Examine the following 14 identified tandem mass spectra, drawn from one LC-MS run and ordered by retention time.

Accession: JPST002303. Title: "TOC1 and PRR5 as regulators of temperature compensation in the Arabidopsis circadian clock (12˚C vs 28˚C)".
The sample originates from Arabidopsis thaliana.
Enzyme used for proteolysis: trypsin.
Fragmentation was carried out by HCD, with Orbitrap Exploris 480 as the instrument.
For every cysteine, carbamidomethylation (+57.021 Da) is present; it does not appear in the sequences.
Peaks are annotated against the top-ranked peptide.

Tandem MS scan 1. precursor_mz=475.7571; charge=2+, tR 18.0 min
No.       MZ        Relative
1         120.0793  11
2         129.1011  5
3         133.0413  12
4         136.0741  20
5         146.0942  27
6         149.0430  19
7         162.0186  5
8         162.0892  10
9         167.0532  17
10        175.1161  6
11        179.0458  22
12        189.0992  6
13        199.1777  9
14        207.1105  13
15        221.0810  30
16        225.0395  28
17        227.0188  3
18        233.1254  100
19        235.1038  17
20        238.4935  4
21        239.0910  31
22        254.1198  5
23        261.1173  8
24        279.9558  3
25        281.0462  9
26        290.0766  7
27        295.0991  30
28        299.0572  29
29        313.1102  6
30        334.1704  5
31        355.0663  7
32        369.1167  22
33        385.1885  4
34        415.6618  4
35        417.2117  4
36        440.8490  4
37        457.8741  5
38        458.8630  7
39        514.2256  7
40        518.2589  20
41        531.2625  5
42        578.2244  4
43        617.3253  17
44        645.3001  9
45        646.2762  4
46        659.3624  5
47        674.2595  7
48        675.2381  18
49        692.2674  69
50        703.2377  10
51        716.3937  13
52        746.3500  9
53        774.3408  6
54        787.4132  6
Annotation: 175.1161 = y1 +R, 417.2117 = y4 +GAN, 518.2589 = y5 +T, 617.3253 = y6 +V, 716.3937 = y7 +V, 235.1038 = b2 +YA, 334.1704 = b3 +V, 207.1105 = a2, 136.0741 = Imm-Y
Proposed sequence: YAVVTGANR [probable, 90%]
Cleavages seen: 5 of 8
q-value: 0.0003
Observed mass: 949.500 Da
Stretches of unproven order: Y1-A2, G6-N8

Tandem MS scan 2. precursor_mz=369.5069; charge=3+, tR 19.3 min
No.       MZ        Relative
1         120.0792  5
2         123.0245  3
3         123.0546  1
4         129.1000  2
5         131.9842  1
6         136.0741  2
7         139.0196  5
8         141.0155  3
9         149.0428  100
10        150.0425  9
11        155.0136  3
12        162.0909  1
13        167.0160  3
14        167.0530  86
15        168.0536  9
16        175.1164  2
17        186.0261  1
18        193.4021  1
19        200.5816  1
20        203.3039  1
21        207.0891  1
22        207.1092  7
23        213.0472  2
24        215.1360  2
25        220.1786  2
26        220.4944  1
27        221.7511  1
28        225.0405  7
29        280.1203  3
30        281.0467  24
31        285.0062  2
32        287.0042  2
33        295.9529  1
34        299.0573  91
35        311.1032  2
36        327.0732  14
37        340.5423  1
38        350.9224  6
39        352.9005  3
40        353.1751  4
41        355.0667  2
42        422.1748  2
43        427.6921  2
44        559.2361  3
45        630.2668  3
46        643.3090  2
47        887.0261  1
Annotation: 175.1164 = y1 +R, 422.1748 = y3 +CS, 559.2361 = y4 +H, 280.1203 = y4++, 630.2668 = y5 +A, 427.6921 = y7-H2O++, 207.1092 = a2, 120.0792 = Imm-F
Proposed sequence: SFELAHCSR [probable, 90%]
Cleavages seen: 4 of 8
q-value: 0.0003
Observed mass: 1105.499 Da
Stretches of unproven order: S1-L4, C7-S8

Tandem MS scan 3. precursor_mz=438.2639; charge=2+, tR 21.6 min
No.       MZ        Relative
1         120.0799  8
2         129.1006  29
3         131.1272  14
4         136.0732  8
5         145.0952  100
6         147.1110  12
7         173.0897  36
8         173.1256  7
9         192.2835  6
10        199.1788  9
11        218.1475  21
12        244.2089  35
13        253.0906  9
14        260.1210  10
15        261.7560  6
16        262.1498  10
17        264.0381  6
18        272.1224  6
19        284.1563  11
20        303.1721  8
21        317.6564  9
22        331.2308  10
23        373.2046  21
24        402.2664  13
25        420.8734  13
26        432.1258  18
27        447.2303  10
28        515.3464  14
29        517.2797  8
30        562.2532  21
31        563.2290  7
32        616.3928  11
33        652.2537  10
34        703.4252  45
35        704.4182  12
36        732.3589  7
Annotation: 147.1110 = y1 +K, 218.1475 = y2 +A, 331.2308 = y3 +I, 402.2664 = y4 +A, 515.3464 = y5 +L, 616.3928 = y6 +T, 703.4252 = y7 +S, 173.0897 = b2 +TA, 260.1210 = b3 +S, 129.1006 = y1-H2O, 145.0952 = a2, 373.2046 = int(ASTL)
Proposed sequence: TASTLAIAK [secure, 99%]
Cleavages seen: 7 of 8
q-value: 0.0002
Observed mass: 874.513 Da
Stretches of unproven order: T1-A2

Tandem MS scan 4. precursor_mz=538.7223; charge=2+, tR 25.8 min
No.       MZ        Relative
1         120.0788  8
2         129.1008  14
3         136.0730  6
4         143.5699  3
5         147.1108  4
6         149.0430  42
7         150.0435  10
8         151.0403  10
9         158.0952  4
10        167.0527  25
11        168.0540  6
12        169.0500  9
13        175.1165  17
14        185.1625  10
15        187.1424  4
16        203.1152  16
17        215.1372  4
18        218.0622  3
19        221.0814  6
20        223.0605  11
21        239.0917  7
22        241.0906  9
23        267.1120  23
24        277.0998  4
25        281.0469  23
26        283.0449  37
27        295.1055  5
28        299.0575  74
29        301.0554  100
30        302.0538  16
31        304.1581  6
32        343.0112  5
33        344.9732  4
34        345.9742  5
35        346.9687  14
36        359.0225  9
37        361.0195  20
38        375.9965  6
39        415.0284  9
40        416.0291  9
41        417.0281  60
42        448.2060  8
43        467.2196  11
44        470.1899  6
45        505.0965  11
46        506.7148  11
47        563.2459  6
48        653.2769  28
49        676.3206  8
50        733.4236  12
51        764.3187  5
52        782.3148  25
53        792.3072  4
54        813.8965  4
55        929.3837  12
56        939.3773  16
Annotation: 175.1165 = y1 +R, 304.1581 = y2 +E, 467.2196 = y3 +Y, 653.2769 = y5 +DA, 782.3148 = y6 +E, 929.3837 = y7 +F, 295.1055 = b2 +M[Oxidation]F, 764.3187 = y6-H2O, 277.0998 = b2-H2O, 267.1120 = a2, 506.7148 = parent-CH4SO++, 120.0788 = Imm-F, 136.0730 = Imm-Y
Proposed sequence: M[Oxidation]FEDAYER [secure, 99%]
Cleavages seen: 6 of 7
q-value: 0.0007
Observed mass: 1075.430 Da
Stretches of unproven order: D4-A5

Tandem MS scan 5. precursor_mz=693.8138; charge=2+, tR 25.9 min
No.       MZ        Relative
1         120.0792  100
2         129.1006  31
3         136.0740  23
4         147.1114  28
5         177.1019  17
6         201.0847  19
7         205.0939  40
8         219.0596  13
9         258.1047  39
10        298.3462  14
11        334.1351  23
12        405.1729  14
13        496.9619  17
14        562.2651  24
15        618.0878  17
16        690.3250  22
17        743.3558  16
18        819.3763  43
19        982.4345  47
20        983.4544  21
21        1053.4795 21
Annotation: 147.1114 = y1 +K, 690.3250 = y6, 819.3763 = y7 +E, 982.4345 = y8 +Y, 1053.4795 = y9 +A, 205.0939 = b2 +FG, 334.1351 = b3 +E, 405.1729 = b4 +A, 129.1006 = y1-H2O, 177.1019 = a2, 201.0847 = int(EA), 258.1047 = int(EQ), 120.0792 = Imm-F, 136.0740 = Imm-Y
Proposed sequence: FGEAYEQTENAK [probable, 90%]
Cleavages seen: 6 of 11
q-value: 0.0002
Observed mass: 1385.613 Da
Stretches of unproven order: F1-G2, Q7-A11

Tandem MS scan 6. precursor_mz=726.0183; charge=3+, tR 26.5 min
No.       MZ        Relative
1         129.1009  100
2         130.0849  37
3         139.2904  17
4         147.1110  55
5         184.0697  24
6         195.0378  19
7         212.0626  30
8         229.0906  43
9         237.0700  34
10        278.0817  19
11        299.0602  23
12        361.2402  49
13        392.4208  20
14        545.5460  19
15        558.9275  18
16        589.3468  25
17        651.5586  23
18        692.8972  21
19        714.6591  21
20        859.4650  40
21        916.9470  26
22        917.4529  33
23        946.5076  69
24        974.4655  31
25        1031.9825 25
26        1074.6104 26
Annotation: 147.1110 = y1 +K, 361.2402 = y3 +TI, 589.3468 = y5 +DI, 946.5076 = y9, 1074.6104 = y10 +K, 916.9470 = y16++, 974.4655 = y17++ +D, 229.0906 = b2 +NN, 129.1009 = y1-H2O, 130.0849 = y1-NH3, 212.0626 = b2-NH3, 917.4529 = y16++ isotope
Proposed sequence: NNDDQEEEKKSGNVDITIK [probable, 90%]
Cleavages seen: 7 of 18
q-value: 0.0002
Observed mass: 2175.033 Da
Stretches of unproven order: D4-K9, S11-V14, D15-I16, T17-I18

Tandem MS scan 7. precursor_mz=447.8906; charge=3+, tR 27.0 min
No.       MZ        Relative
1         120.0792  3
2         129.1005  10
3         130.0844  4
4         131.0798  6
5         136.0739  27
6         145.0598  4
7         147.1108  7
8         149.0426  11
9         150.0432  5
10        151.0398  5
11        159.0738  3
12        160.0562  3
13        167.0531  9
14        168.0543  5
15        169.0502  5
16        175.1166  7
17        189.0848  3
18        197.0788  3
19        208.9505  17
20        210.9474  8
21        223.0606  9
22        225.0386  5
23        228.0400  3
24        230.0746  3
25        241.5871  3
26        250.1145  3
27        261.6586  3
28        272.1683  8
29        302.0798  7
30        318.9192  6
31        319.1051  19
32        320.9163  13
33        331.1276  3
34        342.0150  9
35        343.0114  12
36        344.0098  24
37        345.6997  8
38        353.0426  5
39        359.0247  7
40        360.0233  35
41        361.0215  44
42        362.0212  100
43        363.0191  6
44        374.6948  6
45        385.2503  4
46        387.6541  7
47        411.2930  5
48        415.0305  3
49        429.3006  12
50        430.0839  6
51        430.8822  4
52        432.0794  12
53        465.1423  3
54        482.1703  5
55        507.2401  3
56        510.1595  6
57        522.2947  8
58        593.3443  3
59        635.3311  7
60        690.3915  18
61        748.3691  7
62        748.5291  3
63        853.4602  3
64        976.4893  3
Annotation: 175.1166 = y1 +R, 272.1683 = y2 +P, 385.2503 = y3 +I, 261.6586 = y4++ +H, 593.3443 = y5 +A, 690.3915 = y6 +P, 345.6997 = y6++, 853.4602 = y7 +Y, 159.0738 = b2 +AS, 131.0798 = a2, 136.0739 = Imm-Y
Proposed sequence: ASTDNYPAHIPR [probable, 90%]
Cleavages seen: 8 of 11
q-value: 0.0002
Observed mass: 1340.650 Da
Stretches of unproven order: A1-S2, T3-N5

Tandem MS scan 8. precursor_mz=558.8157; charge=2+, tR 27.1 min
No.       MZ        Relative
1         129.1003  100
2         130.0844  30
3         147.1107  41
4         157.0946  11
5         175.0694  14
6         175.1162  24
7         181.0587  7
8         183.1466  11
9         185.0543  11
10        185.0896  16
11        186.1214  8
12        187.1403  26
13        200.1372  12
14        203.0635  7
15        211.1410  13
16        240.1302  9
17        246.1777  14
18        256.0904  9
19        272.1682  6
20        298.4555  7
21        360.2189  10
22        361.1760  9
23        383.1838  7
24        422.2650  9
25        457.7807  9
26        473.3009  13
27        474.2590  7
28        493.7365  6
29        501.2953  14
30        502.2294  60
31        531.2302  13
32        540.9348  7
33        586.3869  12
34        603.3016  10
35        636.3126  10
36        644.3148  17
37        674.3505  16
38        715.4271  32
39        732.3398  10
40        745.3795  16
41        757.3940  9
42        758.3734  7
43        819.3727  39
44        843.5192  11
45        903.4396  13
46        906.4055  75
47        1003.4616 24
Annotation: 147.1107 = y1 +K, 246.1777 = y2 +V, 360.2189 = y3 +N, 473.3009 = y4 +I, 586.3869 = y5 +I, 715.4271 = y6 +E, 843.5192 = y7 +K, 422.2650 = y7++, 457.7807 = y8++ +A, 501.2953 = y9++ +S, 203.0635 = b2 +DS, 531.2302 = b5 +AKE, 644.3148 = b6 +I, 757.3940 = b7 +I, 129.1003 = y1-H2O, 130.0844 = y1-NH3, 185.0543 = b2-H2O, 256.0904 = b3-H2O, 175.0694 = a2
Proposed sequence: DSAKEIINVK [secure, 99%]
Cleavages seen: 9 of 9
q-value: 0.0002
Observed mass: 1115.617 Da
Stretches of unproven order: none

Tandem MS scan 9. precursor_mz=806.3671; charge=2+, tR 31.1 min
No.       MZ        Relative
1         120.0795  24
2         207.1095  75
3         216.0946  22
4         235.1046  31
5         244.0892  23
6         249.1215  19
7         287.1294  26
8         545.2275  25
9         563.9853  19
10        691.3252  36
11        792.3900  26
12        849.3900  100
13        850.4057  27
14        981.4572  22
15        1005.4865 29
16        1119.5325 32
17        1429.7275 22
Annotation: 691.3252 = y7, 792.3900 = y8 +T, 849.3900 = y9 +G, 1005.4865 = y11 +GV, 1119.5325 = y12 +N, 235.1046 = b2 +SF, 207.1095 = a2, 216.0946 = int(GTG), 244.0892 = int(EN), 120.0795 = Imm-F
Proposed sequence: SFEENGVGTGSSVEGR [probable, 90%]
Cleavages seen: 6 of 15
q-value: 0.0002
Observed mass: 1610.720 Da
Stretches of unproven order: S1-F2, G6-V7, G10-R16

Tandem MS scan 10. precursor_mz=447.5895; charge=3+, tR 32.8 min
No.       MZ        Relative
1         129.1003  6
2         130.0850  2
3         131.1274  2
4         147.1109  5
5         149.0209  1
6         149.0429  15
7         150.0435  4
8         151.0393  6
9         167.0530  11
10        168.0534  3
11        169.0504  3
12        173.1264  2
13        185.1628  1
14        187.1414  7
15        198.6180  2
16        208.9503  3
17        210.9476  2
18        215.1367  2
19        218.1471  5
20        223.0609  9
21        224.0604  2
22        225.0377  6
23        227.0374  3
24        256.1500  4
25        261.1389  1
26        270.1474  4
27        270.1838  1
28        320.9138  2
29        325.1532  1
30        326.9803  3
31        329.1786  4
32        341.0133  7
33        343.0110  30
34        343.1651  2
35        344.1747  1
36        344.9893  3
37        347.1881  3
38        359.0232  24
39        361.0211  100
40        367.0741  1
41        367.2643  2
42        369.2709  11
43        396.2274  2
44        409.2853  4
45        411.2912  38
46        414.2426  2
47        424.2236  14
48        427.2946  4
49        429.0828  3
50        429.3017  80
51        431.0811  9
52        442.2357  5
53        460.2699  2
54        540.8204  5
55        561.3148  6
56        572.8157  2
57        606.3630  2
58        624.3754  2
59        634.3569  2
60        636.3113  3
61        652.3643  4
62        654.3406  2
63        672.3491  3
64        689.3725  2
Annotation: 147.1109 = y1 +K, 218.1471 = y2 +A, 347.1881 = y3 +E, 460.2699 = y4 +I, 561.3148 = y5 +T, 689.3725 = y6 +Q, 343.1651 = b3 +EGR, 442.2357 = b4 +V, 270.1474 = b5++ +P, 652.3643 = b6 +L, 129.1003 = y1-H2O, 130.0850 = y1-NH3, 329.1786 = y3-H2O, 672.3491 = y6-NH3, 424.2236 = b4-H2O, 261.1389 = b5-H2O++, 634.3569 = b6-H2O, 414.2426 = a4, 624.3754 = a6
Proposed sequence: EGRVPLQTIEAK [probable, 90%]
Cleavages seen: 9 of 11
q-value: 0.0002
Observed mass: 1339.747 Da
Stretches of unproven order: E1-R3

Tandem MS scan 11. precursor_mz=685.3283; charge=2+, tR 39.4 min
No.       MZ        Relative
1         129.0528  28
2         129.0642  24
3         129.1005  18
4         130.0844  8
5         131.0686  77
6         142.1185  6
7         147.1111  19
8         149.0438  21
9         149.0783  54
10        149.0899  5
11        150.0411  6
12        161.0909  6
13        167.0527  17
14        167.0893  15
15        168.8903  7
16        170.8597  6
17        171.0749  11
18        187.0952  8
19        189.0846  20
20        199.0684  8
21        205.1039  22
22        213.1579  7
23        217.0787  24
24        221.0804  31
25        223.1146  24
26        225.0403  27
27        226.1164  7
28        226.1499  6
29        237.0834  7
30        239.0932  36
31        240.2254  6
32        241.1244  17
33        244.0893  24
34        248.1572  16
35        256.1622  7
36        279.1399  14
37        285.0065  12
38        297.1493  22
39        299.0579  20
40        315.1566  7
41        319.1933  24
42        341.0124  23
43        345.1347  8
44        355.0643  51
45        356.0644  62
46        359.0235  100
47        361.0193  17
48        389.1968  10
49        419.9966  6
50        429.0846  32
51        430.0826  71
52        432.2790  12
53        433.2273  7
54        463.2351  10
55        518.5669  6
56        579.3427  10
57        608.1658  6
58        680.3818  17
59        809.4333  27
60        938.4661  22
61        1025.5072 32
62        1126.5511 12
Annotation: 147.1111 = y1 +K, 248.1572 = y2 +T, 319.1933 = y3 +A, 432.2790 = y4 +L, 579.3427 = y5 +F, 680.3818 = y6 +T, 809.4333 = y7 +E, 938.4661 = y8 +E, 1025.5072 = y9 +S, 1126.5511 = y10 +T, 129.0642 = b2 +GA, 244.0893 = b3 +D, 345.1347 = b4 +T, 129.1005 = y1-H2O, 130.0844 = y1-NH3
Proposed sequence: GADTSEETFLATK [secure, 99%]
Cleavages seen: 11 of 12
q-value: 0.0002
Observed mass: 1368.642 Da
Stretches of unproven order: G1-A2

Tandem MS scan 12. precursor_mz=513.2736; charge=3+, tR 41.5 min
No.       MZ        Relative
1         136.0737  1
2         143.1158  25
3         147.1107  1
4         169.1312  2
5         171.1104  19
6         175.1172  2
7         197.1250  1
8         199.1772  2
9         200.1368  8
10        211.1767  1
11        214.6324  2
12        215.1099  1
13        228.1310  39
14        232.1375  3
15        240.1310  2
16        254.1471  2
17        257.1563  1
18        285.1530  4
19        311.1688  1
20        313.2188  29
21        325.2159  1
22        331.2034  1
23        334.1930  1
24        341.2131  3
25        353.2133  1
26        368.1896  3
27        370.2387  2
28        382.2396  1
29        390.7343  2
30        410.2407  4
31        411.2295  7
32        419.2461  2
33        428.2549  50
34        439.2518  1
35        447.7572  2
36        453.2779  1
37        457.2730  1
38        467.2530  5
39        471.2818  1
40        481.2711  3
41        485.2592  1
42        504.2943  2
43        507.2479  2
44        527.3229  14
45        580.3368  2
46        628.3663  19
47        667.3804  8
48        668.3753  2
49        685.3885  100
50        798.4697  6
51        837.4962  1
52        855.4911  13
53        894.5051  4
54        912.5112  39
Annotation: 175.1172 = y1 +R, 232.1375 = y2 +G, 331.2034 = y3 +V, 428.2549 = y4 +P, 214.6324 = y4++, 527.3229 = y5 +V, 215.1099 = y2-NH3, 411.2295 = y4-NH3, 254.1471 = b3-CH4SO, 382.2396 = b4-CH4SO, 136.0737 = Imm-Y
Proposed sequence: M[Oxidation]GLKCKNYVPVGR [secure, 99%]
Cleavages seen: 5 of 12
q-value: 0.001
Observed mass: 1536.799 Da
Stretches of unproven order: M1-Y8

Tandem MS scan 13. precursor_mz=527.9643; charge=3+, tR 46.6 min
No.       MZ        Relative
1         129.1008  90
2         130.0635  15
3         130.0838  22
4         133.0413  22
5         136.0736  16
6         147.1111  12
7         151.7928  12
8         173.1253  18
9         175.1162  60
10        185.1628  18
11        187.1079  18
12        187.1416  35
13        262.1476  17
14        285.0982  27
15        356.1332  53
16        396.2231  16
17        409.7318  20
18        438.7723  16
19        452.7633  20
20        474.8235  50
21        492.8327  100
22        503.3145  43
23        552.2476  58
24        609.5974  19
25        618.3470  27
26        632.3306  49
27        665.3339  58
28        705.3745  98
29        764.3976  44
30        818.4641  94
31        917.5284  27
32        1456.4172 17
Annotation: 175.1162 = y1 +R, 618.3470 = y5, 705.3745 = y6 +S, 818.4641 = y7 +L, 409.7318 = y7++, 917.5284 = y8 +V, 285.0982 = b2 +M[Oxidation]H, 356.1332 = b3 +A, 552.2476 = b5 +PV, 665.3339 = b6 +L, 764.3976 = b7 +V
Proposed sequence: M[Oxidation]HAPVLVLSDSLKR [probable, 90%]
Cleavages seen: 8 of 13
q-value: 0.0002
Observed mass: 1580.871 Da
Stretches of unproven order: M1-H2, P4-V5, D10-K13

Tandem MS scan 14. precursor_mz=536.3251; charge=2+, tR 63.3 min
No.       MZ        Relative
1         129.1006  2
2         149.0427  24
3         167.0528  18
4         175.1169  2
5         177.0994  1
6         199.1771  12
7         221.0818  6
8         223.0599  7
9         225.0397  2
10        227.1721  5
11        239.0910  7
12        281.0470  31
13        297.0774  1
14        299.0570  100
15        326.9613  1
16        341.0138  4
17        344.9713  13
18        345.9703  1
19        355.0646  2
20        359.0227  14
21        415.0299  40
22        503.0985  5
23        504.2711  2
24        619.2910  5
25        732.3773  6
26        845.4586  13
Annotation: 175.1169 = y1 +R, 504.2711 = y4 +ETV, 619.2910 = y5 +D, 732.3773 = y6 +L, 845.4586 = y7 +L, 227.1721 = b2 +LI, 199.1771 = a2
Proposed sequence: LILLDETVR [probable, 90%]
Cleavages seen: 5 of 8
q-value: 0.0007
Observed mass: 1070.636 Da
Stretches of unproven order: E6-V8